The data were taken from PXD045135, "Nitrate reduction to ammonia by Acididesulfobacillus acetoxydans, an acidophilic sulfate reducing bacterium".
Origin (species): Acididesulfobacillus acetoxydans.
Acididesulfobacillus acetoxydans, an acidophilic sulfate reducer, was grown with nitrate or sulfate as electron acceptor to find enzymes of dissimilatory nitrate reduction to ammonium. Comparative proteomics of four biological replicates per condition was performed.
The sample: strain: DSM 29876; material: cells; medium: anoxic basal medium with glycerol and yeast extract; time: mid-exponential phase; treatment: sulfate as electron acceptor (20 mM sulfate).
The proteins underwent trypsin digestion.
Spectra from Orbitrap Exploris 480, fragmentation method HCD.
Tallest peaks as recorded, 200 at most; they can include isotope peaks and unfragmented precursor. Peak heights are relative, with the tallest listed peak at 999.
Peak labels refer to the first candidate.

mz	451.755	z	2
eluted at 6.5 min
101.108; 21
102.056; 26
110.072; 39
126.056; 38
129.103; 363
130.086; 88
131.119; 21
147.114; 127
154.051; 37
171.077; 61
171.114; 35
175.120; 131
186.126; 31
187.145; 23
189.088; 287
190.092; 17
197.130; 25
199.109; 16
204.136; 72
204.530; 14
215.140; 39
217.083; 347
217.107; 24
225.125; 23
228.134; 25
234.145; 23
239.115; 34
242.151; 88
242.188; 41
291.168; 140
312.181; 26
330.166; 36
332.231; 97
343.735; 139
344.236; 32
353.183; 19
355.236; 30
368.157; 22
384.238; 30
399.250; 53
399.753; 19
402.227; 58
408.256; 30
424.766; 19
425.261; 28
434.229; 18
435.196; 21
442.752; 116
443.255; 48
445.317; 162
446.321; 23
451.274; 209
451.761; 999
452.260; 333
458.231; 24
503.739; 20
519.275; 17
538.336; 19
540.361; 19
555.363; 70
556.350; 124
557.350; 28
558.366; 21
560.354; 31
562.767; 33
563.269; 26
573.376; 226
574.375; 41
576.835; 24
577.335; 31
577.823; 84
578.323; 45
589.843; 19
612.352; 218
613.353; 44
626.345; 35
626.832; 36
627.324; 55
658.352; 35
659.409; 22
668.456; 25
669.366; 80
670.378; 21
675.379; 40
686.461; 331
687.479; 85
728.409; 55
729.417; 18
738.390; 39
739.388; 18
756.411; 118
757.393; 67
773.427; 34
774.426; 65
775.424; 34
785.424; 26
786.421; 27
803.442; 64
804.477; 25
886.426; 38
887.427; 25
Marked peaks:
y1 +K	147.114
y2 +S	234.145
y3 +G	291.168
y5 +LD	519.275
y6 +R	675.379
y7 +Q	803.442
y7^2	402.227
b2 +VQ	228.134
b3 +R	384.238
b5 +LD	612.352
b6 +G	669.366
b7 +S	756.411
y1-18	129.103
y1-17	130.086
y6-17	658.352
y7-18	785.424
y7-17	786.421
b7-18	738.390
a7	728.409
parent-18^2	442.752
parent^2	451.761
K immonium	101.108
parent-18^2 iso1	443.255
parent^2 iso1	452.260
b5 iso1	613.353
a7 iso1	729.417
b7-18 iso1	739.388
Best match: VQRLDGSK
Confidence: 90%
Modified residues: none; Formula: C37H67N13O13; Monoisotopic mass: 901.4981 Da; Backbone bonds with an ion: 6 of 7; Protein match: Propeptide PepSY amd peptidase M4 (DEACI_1129, A0A8S0XAY7); Neutral mass: 901.495 Da; Cleavage: one end was not made by the enzyme